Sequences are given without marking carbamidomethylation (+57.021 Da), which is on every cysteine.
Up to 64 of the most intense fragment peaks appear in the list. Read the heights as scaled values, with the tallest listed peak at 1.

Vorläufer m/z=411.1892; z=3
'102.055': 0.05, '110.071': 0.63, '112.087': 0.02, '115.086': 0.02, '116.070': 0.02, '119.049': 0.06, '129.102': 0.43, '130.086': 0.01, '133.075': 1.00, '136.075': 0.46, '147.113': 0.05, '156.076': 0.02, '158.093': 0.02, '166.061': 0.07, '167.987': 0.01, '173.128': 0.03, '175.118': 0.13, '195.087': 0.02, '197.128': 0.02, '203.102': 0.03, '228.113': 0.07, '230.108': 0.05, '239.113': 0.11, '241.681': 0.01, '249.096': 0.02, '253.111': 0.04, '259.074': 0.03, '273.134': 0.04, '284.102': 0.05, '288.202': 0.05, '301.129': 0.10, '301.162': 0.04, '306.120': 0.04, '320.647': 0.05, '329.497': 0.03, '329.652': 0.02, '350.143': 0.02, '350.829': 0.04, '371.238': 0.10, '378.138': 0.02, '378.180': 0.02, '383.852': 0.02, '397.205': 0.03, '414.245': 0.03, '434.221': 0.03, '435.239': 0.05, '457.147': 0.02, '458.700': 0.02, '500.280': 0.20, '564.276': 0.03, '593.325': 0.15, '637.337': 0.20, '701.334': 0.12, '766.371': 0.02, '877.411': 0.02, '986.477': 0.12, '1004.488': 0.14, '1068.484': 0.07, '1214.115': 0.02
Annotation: {"175.118": "y1", "288.202": "y2", "435.239": "y3", "564.276": "y4", "701.334": "y5", "1068.484": "y8", "301.129": "b2", "158.093": "y1-NH3", "371.238": "y3-CH4SO", "500.280": "y4-CH4SO", "637.337": "y5-CH4SO", "1004.488": "y8-CH4SO", "273.134": "a2", "102.055": "imm(E)", "110.071": "imm(H)", "112.087": "imm(R-NH3)", "136.075": "imm(Y)"}
Best candidate: YHTEHEM(ox)LR 99%
PTMs: oxidation on M7
Monoisotopic mass: 1230.5452 Da
Bond coverage: 7 of 8
Neutral mass: 1230.546 Da
Order not shown by the fragments: T3-E4

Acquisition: enzyme=trypsin. Instrument = Q Exactive. Peaks come from MaxQuant's processed lists, in which most multiply charged fragments are given as 1+.